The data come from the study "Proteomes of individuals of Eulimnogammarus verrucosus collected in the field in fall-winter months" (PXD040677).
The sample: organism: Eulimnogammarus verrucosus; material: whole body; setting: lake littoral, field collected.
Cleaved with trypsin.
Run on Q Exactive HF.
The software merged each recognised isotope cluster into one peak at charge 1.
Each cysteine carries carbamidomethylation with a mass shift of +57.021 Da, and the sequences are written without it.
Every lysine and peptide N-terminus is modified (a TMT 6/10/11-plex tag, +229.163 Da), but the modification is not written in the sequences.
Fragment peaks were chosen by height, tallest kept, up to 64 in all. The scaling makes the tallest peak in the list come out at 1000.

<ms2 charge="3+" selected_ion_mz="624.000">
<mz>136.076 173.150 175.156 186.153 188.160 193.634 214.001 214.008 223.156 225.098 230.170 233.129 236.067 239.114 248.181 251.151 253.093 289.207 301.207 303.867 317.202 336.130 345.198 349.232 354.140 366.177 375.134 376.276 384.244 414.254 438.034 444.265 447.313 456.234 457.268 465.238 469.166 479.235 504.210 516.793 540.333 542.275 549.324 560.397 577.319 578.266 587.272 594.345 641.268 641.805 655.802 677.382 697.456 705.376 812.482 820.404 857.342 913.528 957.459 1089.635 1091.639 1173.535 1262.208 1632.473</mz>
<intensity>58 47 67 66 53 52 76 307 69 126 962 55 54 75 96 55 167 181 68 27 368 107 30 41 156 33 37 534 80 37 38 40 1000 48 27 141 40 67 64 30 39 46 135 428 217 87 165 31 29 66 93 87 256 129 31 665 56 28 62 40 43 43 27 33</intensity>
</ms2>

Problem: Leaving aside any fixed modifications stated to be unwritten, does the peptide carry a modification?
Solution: None to report.

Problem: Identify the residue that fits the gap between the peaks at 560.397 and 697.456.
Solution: For a gap of 137.059, the match is histidine (H), with residue mass 137.059.

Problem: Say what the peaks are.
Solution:
Y immonium: 136.076
internal-HL-CO: 223.156
internal-DH-CO: 225.098
intact tag: 230.170
internal-HT: 239.114
internal-HL: 251.151
internal-DH: 253.093
a(1): 289.207
b(1): 317.202
internal-DHT-H2O: 336.130
y(4)++: 349.232
internal-DHT: 354.140
internal-DHL: 366.177
y(1): 376.276
b(2): 414.254
y(2): 447.313
y(6)++: 457.268
internal-DHTD: 469.166
b(6)++: 479.235
internal-PYQD: 504.210
y(7)-H2O++: 516.793
a(3): 549.324
y(3): 560.397
b(3): 577.319
b(8)-H2O++: 578.266
b(8)++: 587.272
internal-PYQDH: 641.268
b(9)++: 655.802
a(4): 677.382
y(4): 697.456
b(4): 705.376
y(5): 812.482
b(5): 820.404
y(6): 913.528
b(6): 957.459
b(8): 1173.535

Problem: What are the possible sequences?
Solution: SPYQDHTDHLAK (prob. 99%)

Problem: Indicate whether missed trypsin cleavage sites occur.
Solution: No site was missed.

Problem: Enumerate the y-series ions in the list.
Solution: y1, y2, y3, y4, y5 and y6.

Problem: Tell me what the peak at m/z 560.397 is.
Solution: What appears at m/z 560.397 is y(3), namely the last 3 residues (LAK), charge 1+.

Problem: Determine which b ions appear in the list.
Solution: b1, b2, b3, b4, b5, b6, b8 and b9.